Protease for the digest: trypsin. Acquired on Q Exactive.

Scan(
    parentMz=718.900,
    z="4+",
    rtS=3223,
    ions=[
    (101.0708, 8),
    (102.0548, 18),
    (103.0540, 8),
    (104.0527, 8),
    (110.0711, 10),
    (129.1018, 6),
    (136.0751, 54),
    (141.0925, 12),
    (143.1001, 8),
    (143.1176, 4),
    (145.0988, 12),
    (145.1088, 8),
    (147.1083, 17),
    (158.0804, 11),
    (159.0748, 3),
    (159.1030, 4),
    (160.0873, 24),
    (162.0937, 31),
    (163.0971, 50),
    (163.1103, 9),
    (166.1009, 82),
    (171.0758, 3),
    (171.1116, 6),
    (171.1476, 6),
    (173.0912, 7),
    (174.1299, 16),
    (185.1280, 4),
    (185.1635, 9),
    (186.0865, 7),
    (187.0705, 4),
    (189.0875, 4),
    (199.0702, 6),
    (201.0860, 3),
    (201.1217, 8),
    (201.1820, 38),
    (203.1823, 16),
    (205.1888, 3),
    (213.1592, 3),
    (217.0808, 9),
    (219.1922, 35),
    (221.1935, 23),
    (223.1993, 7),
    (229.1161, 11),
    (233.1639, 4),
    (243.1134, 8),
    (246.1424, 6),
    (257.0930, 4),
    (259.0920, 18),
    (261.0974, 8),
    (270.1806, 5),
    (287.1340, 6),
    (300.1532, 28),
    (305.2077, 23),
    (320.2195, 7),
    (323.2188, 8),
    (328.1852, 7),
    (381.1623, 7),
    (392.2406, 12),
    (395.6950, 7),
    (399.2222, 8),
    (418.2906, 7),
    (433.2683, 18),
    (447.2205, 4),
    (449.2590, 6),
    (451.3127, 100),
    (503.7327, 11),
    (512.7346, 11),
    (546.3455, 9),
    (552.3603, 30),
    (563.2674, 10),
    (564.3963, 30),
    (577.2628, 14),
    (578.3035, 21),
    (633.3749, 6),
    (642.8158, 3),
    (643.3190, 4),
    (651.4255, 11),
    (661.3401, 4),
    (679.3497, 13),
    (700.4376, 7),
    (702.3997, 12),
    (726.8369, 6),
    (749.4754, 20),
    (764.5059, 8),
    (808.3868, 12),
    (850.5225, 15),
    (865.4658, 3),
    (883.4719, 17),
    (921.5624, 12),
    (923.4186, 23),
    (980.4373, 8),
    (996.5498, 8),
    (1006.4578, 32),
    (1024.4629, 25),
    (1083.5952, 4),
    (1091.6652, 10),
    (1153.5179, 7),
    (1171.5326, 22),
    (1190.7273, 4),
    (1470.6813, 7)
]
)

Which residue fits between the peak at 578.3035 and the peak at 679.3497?
A difference of 101.0462 is observed; it matches threonine (T), residue mass 101.0477.

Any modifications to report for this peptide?
Yes, the following: an iTRAQ 8-plex tag on the N-terminus and an iTRAQ 8-plex tag on K22.

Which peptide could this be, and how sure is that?
[iTRAQ8plex]-SGETEDTFIADLVVGLATGQIK[iTRAQ8plex]
Estimated probability: 99%

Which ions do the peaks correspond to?
- y1, 451.31
- b7-H2O, 1006.46
- y2, 564.40
- int. IAD, 300.15
- b7, 1024.46
- intact tag, 305.21
- b6, 923.42
- b8, 1171.53
- b3, 578.30
- y4, 749.48
- immonium E, 102.05
- y5, 850.52
- b4, 679.35
- y6, 921.56
- b5, 808.39
- b1, 392.24
- y8, 1091.67
- immonium Q, 101.07
- int. ADLV, 399.22
- b11, 1470.68
- b8-H2O, 1153.52
- int. DLV, 328.19
- int. TGQ, 287.13
- b2, 449.26
- int. VGL, 270.18
- b4-H2O, 661.34
- int. FIAD, 447.22
- y9, 1190.73
Looks chimeric with: [iTRAQ8plex]-QLSSYISESAEGDMFYLVTK[iTRAQ8plex] (4+), giving y2 552.36, y3 651.43, y4 764.51, b5 883.47, b7 1083.60